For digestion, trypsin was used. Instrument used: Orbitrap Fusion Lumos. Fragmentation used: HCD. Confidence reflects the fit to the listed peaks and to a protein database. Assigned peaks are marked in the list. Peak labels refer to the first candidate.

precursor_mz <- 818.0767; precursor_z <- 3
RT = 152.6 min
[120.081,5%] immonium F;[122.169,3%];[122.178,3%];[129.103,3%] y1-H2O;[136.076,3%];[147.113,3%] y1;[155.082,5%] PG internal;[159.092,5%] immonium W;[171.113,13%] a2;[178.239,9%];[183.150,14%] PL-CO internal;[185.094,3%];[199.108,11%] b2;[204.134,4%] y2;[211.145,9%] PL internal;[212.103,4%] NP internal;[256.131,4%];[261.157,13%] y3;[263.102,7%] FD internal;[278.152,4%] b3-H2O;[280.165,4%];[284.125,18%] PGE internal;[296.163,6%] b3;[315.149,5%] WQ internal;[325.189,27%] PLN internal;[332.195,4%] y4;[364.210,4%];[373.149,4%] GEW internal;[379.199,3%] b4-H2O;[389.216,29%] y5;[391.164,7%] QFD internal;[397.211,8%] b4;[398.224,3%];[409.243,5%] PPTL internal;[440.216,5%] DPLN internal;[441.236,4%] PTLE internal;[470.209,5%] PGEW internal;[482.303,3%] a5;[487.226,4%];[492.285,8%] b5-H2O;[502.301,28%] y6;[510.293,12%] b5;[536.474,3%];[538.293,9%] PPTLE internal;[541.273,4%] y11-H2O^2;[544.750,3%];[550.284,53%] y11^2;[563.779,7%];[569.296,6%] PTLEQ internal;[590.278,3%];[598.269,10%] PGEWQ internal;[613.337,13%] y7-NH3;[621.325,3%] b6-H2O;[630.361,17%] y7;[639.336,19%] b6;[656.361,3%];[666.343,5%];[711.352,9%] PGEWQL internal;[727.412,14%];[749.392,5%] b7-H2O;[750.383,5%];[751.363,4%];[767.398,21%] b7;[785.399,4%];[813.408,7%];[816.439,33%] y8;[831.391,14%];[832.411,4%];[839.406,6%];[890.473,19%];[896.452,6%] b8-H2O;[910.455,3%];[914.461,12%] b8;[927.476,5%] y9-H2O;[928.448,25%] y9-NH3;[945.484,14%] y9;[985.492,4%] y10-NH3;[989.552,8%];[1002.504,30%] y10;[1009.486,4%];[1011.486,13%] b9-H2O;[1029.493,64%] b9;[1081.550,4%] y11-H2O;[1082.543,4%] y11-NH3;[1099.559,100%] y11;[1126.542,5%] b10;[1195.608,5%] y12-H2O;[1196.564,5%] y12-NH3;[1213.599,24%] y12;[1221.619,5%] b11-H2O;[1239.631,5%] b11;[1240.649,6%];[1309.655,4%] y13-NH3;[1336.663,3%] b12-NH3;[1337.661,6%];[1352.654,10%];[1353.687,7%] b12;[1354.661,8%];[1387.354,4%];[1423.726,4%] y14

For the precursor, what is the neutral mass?
In daltons, 2451.208, from (m/z − 1.00728) × 3.

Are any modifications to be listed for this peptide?
No modification to report.

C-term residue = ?
Lysine, K.

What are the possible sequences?
1. TPPTLEQFDPLNPGEWQLGAGGK - 98%

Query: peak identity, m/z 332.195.
m/z 332.195 is assigned as y4, that is, the last 4 residues (AGGK), charge 1+.